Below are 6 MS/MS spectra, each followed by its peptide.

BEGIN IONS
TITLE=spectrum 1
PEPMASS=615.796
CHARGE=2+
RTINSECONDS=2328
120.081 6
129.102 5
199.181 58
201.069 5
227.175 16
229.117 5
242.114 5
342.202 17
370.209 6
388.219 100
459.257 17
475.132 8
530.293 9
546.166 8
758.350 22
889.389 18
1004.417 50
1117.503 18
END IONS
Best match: ILDMC[+125.0477]AAPGSK
Confidence: 0.90
Fragment annotation:
| m/z | ion |
|---|---|
| 129.102 | y(1)-H2O |
| 199.181 | a(2) |
| 227.175 | b(2) |
| 229.117 | int LD |
| 242.114 | int PGS |
| 342.202 | b(3) |
| 370.209 | y(4)-H2O |
| 388.219 | y(4) |
| 459.257 | y(5) |
| 475.132 | int DMC[+125.0477] |
| 530.293 | y(6) |
| 546.166 | int DMC[+125.0477]A |
| 758.350 | y(7) |
| 889.389 | y(8) |
| 1004.417 | y(9) |
| 1117.503 | y(10) |

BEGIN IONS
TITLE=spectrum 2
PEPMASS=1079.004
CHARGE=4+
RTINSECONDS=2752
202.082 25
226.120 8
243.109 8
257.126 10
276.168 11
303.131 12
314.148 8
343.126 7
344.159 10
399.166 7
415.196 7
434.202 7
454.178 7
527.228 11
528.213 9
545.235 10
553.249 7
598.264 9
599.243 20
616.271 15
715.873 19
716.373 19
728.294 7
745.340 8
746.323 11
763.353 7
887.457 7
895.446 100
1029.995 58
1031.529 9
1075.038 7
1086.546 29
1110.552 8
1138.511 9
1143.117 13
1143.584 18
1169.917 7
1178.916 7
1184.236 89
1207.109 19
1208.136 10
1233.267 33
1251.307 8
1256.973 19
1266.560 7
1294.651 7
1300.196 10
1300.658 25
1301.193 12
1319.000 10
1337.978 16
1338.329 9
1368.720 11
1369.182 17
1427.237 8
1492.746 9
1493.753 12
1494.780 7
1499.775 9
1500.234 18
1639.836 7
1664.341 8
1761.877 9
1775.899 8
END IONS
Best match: SNTGGQAFPQC[+125.0477]VFDHWQILPGDPFDNSSRPSQVVAETR
Confidence: 0.90
Fragment annotation:
| m/z | ion |
|---|---|
| 202.082 | b(2) |
| 226.120 | int PQ |
| 243.109 | int GGQ |
| 257.126 | int GQA |
| 276.168 | y(2) |
| 303.131 | b(3) |
| 314.148 | int GGQA |
| 343.126 | b(4)-NH3 |
| 344.159 | int TGGQ |
| 399.166 | b(5)-H2O |
| 454.178 | int PQC[+125.0477] |
| 527.228 | b(6)-H2O |
| 528.213 | b(6)-NH3 |
| 545.235 | b(6) |
| 553.249 | int PQC[+125.0477]V |
| 598.264 | b(7)-H2O |
| 599.243 | b(7)-NH3 |
| 616.271 | b(7) |
| 715.873 | y(13)^2 |
| 716.373 | y(13)^2 13C |
| 745.340 | b(8)-H2O |
| 746.323 | b(8)-NH3 |
| 895.446 | y(16)^2 |
| 1029.995 | y(19)^2 |
| 1086.546 | y(20)^2 |
| 1184.236 | y(30)^3 |
| 1207.109 | y(22)^2 |
| 1233.267 | y(31)^3 |

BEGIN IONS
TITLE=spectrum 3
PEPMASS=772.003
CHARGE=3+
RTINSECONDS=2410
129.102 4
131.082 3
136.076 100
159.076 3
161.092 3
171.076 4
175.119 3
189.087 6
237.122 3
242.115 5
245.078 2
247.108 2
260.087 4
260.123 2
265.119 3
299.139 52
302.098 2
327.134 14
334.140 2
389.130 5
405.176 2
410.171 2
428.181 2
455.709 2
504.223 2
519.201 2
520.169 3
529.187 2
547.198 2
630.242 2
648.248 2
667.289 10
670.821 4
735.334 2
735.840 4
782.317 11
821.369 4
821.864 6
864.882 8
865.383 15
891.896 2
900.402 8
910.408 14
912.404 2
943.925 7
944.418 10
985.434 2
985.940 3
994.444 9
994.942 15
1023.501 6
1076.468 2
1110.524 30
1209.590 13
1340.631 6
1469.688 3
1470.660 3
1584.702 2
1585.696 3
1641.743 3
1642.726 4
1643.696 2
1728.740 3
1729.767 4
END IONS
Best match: YYTSASGDEMVSLKDYC[+125.0477]TR
Confidence: 0.90
Fragment annotation:
| m/z | ion |
|---|---|
| 131.082 | int SA-CO |
| 136.076 | Y immonium |
| 159.076 | int SA |
| 161.092 | int TS-CO |
| 171.076 | int TS-H2O |
| 175.119 | y(1) |
| 189.087 | int TS |
| 237.122 | int YT-CO |
| 242.115 | int TSA-H2O |
| 245.078 | int DE |
| 247.108 | int YT-H2O |
| 260.087 | int SGD |
| 260.123 | int TSA |
| 265.119 | int YT |
| 299.139 | a(2) |
| 302.098 | int GDE |
| 327.134 | b(2) |
| 334.140 | y(4)^2 |
| 389.130 | int SGDE |
| 410.171 | b(3)-H2O |
| 428.181 | b(3) |
| 455.709 | y(6)^2 |
| 504.223 | y(3) |
| 667.289 | y(4) |
| 670.821 | y(10)^2 |
| 735.334 | y(11)^2 |
| 782.317 | y(5) |
| 821.369 | y(13)^2 |
| 821.864 | y(13)^2 13C |
| 864.882 | y(14)^2 |
| 865.383 | y(14)^2 13C |
| 891.896 | y(15)-NH3^2 |
| 900.402 | y(15)^2 |
| 910.408 | y(6) |
| 943.925 | y(16)^2 |
| 985.434 | y(17)-H2O^2 |
| 985.940 | y(17)-NH3^2 |
| 994.444 | y(17)^2 |
| 994.942 | y(17)^2 13C |
| 1023.501 | y(7) |
| 1110.524 | y(8) |
| 1209.590 | y(9) |
| 1340.631 | y(10) |
| 1469.688 | y(11) |
| 1584.702 | y(12) |
| 1585.696 | y(12) 13C |
| 1641.743 | y(13) |
| 1728.740 | y(14) |

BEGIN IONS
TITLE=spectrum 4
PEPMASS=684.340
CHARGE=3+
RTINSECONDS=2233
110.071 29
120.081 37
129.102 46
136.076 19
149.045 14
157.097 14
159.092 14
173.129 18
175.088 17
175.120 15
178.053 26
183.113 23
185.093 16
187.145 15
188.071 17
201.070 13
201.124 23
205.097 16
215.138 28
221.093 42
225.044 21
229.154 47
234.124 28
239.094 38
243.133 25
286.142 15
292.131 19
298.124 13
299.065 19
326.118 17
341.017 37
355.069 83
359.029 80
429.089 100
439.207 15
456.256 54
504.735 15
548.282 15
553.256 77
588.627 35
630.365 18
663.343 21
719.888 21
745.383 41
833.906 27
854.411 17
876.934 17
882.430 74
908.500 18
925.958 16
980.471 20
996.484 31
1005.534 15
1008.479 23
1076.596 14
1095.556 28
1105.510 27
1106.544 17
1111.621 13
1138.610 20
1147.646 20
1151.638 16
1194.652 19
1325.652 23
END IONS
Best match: LSSPC[+125.0477]IMVVNHDASSIPR
Confidence: 0.90
Fragment annotation:
| m/z | ion |
|---|---|
| 110.071 | H immonium |
| 173.129 | a(2) |
| 175.120 | y(1) |
| 183.113 | b(2)-H2O |
| 201.124 | b(2) |
| 548.282 | y(10)^2 |
| 588.627 | y(15)^3 |
| 630.365 | y(6) |
| 663.343 | y(12)^2 |
| 719.888 | y(13)^2 |
| 745.383 | y(7) |
| 833.906 | y(14)^2 |
| 882.430 | y(8) |
| 925.958 | y(16)^2 |
| 996.484 | y(9) |
| 1095.556 | y(10) |
| 1325.652 | y(12) |

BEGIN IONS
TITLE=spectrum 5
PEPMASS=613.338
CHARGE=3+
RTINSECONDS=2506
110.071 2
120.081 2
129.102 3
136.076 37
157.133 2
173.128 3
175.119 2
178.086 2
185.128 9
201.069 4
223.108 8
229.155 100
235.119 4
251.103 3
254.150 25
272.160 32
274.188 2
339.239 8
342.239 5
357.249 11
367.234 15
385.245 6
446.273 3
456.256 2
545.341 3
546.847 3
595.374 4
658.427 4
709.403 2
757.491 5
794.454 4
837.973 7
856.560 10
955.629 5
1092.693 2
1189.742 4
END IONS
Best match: YSGLC[+125.0477]PHVVVLVATVR
Confidence: 0.90
Fragment annotation:
| m/z | ion |
|---|---|
| 110.071 | H immonium |
| 136.076 | Y immonium |
| 175.119 | y(1) |
| 223.108 | a(2) |
| 251.103 | b(2) |
| 254.150 | int VAT-H2O |
| 272.160 | int VAT |
| 274.188 | y(2) |
| 385.245 | int LVAT |
| 446.273 | y(4) |
| 545.341 | y(5) |
| 546.847 | y(10)^2 |
| 595.374 | y(11)^2 |
| 658.427 | y(6) |
| 709.403 | y(12)^2 |
| 757.491 | y(7) |
| 794.454 | y(14)^2 |
| 837.973 | y(15)^2 |
| 856.560 | y(8) |
| 955.629 | y(9) |
| 1092.693 | y(10) |
| 1189.742 | y(11) |

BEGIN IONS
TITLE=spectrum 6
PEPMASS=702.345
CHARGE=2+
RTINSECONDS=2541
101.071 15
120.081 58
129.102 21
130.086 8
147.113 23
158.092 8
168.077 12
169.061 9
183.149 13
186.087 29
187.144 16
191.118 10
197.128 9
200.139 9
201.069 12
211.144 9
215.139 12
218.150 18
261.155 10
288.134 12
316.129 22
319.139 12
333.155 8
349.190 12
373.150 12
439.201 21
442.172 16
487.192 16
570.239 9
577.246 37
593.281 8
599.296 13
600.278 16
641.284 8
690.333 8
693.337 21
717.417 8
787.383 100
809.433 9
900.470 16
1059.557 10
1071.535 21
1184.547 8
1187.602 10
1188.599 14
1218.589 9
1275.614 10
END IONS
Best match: QGFGNLPIC[+125.0477]MAK
Confidence: 0.90
Fragment annotation:
| m/z | ion |
|---|---|
| 101.071 | a(1) |
| 120.081 | F immonium |
| 129.102 | y(1)-H2O |
| 130.086 | y(1)-NH3 |
| 147.113 | y(1) |
| 158.092 | a(2) |
| 168.077 | b(2)-H2O |
| 169.061 | b(2)-NH3 |
| 183.149 | int LP-CO |
| 186.087 | b(2) |
| 200.139 | y(2)-H2O |
| 211.144 | int LP |
| 218.150 | y(2) |
| 316.129 | b(3)-NH3 |
| 319.139 | int FGN |
| 333.155 | b(3) |
| 349.190 | y(3) |
| 373.150 | b(4)-NH3 |
| 439.201 | int PIC[+125.0477] |
| 487.192 | b(5)-NH3 |
| 570.239 | int PIC[+125.0477]M |
| 577.246 | y(4) |
| 599.296 | b(6)-H2O |
| 600.278 | b(6)-NH3 |
| 690.333 | y(5) |
| 693.337 | precursor-H2O^2 |
| 787.383 | y(6) |
| 809.433 | b(8)-H2O |
| 900.470 | y(7) |
| 1071.535 | y(9) |
| 1218.589 | y(10) |
| 1275.614 | y(11) |

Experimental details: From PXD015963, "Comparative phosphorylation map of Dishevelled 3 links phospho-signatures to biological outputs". The sample was prepared from Homo sapiens. The protein sample was treated with trypsin for digestion. Data were collected with HCD fragmentation on LTQ Orbitrap Elite.